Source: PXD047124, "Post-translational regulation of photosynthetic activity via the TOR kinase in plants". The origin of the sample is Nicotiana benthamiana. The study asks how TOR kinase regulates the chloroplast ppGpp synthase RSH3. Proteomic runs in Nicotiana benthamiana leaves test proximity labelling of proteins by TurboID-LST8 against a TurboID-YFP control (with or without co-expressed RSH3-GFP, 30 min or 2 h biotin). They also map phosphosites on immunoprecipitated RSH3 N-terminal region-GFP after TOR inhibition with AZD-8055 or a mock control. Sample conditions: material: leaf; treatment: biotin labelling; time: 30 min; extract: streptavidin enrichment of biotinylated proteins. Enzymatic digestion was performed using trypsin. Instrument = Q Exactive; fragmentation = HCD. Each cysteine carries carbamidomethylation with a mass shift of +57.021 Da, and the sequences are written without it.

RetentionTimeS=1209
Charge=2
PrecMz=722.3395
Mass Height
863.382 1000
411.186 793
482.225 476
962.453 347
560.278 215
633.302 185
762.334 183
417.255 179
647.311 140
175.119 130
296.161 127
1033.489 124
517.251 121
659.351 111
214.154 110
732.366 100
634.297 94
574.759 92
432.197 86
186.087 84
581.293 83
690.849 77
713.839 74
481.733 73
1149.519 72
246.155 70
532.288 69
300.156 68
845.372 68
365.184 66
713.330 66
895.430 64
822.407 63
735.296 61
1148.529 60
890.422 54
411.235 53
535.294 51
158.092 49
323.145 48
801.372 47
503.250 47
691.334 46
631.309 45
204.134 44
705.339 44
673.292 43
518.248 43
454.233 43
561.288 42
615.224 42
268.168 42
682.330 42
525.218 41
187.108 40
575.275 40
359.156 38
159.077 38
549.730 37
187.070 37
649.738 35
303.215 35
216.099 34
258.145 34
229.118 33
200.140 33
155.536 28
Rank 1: (-17.03)-QALDAVTDDDNRK
Estimated probability: 99%
Modifications: cyclisation to pyroglutamate on the N-terminus
Molecular formula: C58H94N18O25
Theoretical neutral mass: 1442.6638 Da
Error: +0.5 ppm
Bonds covered: 10 of 12
Precursor neutral mass: 1442.664 Da
Stretches of unproven order: Q1-A2, R12-K13
Fragment annotation:
* 863.382 = y7
* 411.186 = b4
* 482.225 = b5
* 962.453 = y8
* 762.334 = y6
* 417.255 = y3
* 647.311 = y5
* 296.161 = b3
* 1033.489 = y9
* 517.251 = y9^2
* 574.759 = y10^2
* 432.197 = y7^2
* 581.293 = b6
* 713.839 = prec-NH3^2
* 481.733 = y8^2
* 532.288 = y4
* 300.156 = int ALD
* 845.372 = y7-H2O
* 713.330 = prec-H2O^2
* 1148.529 = y10
* 631.309 = y11^2
* 454.233 = a5
* 268.168 = a3
* 682.330 = b7
* 159.077 = int DA-CO
* 187.070 = int DA
* 303.215 = y2
* 229.118 = int LD